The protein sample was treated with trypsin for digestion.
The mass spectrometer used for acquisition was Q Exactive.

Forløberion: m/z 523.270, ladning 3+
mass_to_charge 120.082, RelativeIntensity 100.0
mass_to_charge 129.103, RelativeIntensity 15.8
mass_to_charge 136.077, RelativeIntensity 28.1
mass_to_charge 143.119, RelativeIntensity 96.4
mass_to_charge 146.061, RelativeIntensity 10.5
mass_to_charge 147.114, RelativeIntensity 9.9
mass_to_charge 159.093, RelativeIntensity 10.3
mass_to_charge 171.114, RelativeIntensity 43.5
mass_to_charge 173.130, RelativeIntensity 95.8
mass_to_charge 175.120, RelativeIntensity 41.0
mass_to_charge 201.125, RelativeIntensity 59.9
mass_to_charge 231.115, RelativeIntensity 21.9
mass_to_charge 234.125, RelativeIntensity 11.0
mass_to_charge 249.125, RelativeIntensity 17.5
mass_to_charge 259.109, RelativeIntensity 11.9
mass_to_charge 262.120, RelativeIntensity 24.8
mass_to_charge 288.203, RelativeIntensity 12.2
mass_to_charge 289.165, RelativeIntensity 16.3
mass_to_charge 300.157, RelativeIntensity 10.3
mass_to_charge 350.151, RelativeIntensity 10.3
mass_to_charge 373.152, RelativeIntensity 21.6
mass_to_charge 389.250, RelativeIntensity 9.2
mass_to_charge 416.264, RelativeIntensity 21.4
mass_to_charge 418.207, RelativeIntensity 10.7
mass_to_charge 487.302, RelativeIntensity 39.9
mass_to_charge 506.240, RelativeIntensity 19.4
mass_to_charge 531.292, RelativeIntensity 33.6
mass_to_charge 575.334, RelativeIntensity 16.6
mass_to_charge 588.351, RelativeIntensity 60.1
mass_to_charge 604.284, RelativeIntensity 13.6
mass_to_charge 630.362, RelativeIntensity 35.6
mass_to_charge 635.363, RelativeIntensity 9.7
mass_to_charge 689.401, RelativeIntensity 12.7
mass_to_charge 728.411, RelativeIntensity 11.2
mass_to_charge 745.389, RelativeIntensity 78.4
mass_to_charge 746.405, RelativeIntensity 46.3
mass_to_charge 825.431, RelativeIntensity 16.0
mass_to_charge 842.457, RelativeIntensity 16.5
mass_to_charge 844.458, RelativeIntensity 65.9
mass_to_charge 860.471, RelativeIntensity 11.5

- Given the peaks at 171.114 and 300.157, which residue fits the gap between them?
  The spacing comes out at 129.043. That corresponds to glutamate (E), residue mass 129.043.

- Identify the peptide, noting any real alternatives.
  AVEFNFNGTTAQLR
P(correct): 99%

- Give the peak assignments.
  120.082 → Imm-F
143.119 → a2
588.351 → y5
171.114 → b2
175.120 → y1
487.302 → y4
262.120 → int(FN)
416.264 → y3
842.457 → y8-H2O
689.401 → y6
288.203 → y2
860.471 → y8
728.411 → y7-H2O
234.125 → int(FN-CO)
300.157 → b3

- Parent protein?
  Aconitate hydratase 1 (ACO1, Q42560), residues 416 to 429.

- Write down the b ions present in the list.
  b2 and b3.

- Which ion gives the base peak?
  m/z 120.082 is labelled Imm-F, which refers to the immonium ion of phenylalanine.

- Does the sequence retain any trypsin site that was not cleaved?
  Count: 0.